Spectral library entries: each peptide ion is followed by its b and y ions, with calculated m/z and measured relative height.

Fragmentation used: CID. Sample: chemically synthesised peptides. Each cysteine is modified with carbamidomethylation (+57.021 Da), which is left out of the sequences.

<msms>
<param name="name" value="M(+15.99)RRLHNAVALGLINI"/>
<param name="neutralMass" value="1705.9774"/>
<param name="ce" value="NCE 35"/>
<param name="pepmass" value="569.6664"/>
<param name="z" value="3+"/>
<mz>246.145 287.168 304.144 355.698 359.229 412.719 448.238 472.313 497.772 529.334 533.290 567.835 573.329 589.832 618.343 624.377 642.419 674.885 702.428 710.388 713.456 731.427 780.478 812.524 883.561 895.468 997.604</mz>
<RelativeIntensity>0.169 0.001 0.001 0.002 0.043 0.012 0.016 0.005 0.030 0.015 0.053 0.001 0.001 0.055 0.065 0.001 0.012 0.509 0.002 0.001 0.006 1.000 0.003 0.001 0.001 0.001 0.001</RelativeIntensity>
<annotation>"y2" "b4++" "b2" "b5++" "y3" "b6++" "b7++" "y4" "b8++" "y5" "b9++" "y11++" "b4" "b10++" "b11++" "y12++" "y6" "b12++" "y13++" "b5" "y7" "b13++" "y14++" "y8" "y9" "b7" "y10"</annotation>
</msms>

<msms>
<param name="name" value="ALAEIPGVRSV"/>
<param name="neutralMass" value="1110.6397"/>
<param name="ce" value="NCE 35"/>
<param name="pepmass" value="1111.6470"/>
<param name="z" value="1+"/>
<mz>361.219 385.208 460.288 498.292 517.309 595.345 614.362 652.366 727.446 751.435 856.489 907.536 927.526 994.568 1040.610</mz>
<RelativeIntensity>0.012 0.030 0.014 0.052 0.015 0.006 0.187 0.006 1.000 0.031 0.028 0.197 0.044 0.097 0.019</RelativeIntensity>
<annotation>"y3" "b4" "y4" "b5" "y5" "b6" "y6" "b7" "y7" "b8" "y8" "b9" "y9" "b10" "y10"</annotation>
</msms>

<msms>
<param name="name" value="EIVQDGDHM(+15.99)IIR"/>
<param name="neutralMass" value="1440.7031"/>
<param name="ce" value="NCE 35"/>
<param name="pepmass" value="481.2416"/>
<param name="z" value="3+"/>
<mz>175.119 201.147 243.134 274.665 288.203 342.202 343.194 400.708 429.219 447.701 470.261 486.732 521.219 548.323 550.761 577.761 585.288 600.296 634.303 642.309 656.838 685.381 757.336 800.408 857.430 972.457</mz>
<RelativeIntensity>0.010 0.004 0.018 0.003 0.017 0.006 0.066 0.727 0.177 0.006 0.087 0.480 0.001 0.010 1.000 0.001 0.003 0.189 0.002 0.001 0.010 0.006 0.001 0.001 0.001 0.001</RelativeIntensity>
<annotation>"y1" "y3++" "b2" "y4++" "y2" "b3" "y5++" "y6++" "y7++" "b8++" "b4" "y8++" "b9++" "y4" "y9++" "b10++" "b5" "y10++" "b11++" "b6" "y11++" "y5" "b7" "y6" "y7" "y8"</annotation>
</msms>